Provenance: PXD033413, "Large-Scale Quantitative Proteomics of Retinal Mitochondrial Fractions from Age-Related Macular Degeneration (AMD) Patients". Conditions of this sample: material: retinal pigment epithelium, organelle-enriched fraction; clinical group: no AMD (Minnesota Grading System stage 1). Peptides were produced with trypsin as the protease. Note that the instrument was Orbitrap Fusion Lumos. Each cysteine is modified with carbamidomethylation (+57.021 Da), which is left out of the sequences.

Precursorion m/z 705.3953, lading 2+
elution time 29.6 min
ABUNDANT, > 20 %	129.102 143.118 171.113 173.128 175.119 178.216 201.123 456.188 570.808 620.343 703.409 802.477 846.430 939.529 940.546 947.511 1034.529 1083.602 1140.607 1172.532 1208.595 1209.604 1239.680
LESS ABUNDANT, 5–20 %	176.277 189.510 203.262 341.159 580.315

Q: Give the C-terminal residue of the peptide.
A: Arginine, symbol R.

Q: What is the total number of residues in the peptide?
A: 15 residues.

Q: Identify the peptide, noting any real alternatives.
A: AVVGGSHVSTAAVVR (prob. 99%)

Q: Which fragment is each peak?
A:
143.118 → a2
171.113 → b2
175.119 → y1
570.808 → y12²⁺
620.343 → y13²⁺
703.409 → y7
802.477 → y8
939.529 → y9
1140.607 → y12
1239.680 → y13

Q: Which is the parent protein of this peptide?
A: Probable D-lactate dehydrogenase, mitochondrial (LDHD, Q86WU2), residues 37 to 51.

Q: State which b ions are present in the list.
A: b2.